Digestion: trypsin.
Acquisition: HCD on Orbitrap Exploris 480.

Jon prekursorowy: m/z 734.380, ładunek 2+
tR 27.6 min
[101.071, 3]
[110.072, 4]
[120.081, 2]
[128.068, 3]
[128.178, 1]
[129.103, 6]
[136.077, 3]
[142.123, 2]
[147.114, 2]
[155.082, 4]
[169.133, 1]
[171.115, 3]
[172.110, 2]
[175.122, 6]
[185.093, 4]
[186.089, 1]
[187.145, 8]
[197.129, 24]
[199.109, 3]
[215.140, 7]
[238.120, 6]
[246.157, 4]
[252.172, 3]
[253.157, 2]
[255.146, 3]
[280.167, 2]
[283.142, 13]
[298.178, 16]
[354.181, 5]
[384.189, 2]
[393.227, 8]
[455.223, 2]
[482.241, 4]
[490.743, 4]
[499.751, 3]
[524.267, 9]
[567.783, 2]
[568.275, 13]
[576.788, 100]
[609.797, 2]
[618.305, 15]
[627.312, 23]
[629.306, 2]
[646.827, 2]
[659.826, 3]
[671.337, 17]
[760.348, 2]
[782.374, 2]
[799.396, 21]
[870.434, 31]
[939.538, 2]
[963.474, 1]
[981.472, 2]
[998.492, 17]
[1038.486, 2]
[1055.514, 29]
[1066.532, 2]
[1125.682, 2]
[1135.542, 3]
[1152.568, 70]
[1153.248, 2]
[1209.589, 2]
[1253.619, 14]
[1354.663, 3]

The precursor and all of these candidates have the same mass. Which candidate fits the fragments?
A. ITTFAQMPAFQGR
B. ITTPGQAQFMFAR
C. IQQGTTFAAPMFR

Choice B, ITTPGQAQFMFAR. Matched b and y ions per candidate: 7 for A, 16 for B and 2 for C.

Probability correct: 99%
Peak identities: 576.79 y10^2+; 1152.57 y10; 870.43 y7; 1055.51 y9; 197.13 b2-H2O; 627.31 y11^2+; 799.40 y6; 998.49 y8; 671.34 y5; 298.18 b3-H2O; 618.31 y11-H2O^2+; 1253.62 y11; 283.14 internal-PGQ; 568.28 y10-NH3^2+; 524.27 y4; 393.23 y3; 187.15 a2; 215.14 b2; 175.12 y1; 354.18 internal-PGQA; 482.24 internal-PGQAQ; 155.08 internal-PG; 246.16 y2; 171.12 internal-TP-CO; 1354.66 y12; 199.11 internal-TP; 1135.54 y10-NH3; 101.07 immonium Q; 499.75 y8^2+; 1038.49 y9-NH3; 782.37 y6-NH3; 384.19 internal-TPGQ; 629.31 internal-PGQAQF; 120.08 immonium F; 981.47 y8-NH3; 186.09 internal-GQ